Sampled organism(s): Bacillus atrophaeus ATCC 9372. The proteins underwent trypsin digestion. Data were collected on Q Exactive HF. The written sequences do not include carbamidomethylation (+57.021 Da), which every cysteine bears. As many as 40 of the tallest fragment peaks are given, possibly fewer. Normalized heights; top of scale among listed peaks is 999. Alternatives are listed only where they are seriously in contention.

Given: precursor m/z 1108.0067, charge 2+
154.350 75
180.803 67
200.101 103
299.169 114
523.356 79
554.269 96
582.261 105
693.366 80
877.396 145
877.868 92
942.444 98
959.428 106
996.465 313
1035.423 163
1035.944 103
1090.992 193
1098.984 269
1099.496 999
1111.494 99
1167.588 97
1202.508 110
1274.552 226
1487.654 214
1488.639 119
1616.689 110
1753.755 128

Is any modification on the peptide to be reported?
Modifications to report: none.

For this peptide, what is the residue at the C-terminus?
Lysine [K].

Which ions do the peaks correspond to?
* 693.366 = y5
* 996.465 = y8 +SSE
* 1111.494 = y9 +D
* 1274.552 = y10 +Y
* 1487.654 = y12 +NV
* 1616.689 = y13 +E
* 1753.755 = y14 +H
* 877.396 = y14^2+
* 200.101 = b2 +QA
* 299.169 = b3 +V
* 582.261 = b5-NH3
* 1202.508 = b10-NH3
* 1098.984 = precursor-H2O^2+
* 1099.496 = precursor-NH3^2+

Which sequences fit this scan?
QAVYHENVYDSSEENFRK [confident, 99%]

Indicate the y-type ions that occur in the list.
y5, y8, y9, y10, y12, y13 and y14.

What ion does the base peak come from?
m/z 1099.496 corresponds to precursor-NH3^2+, i.e. the whole peptide after loss of ammonia.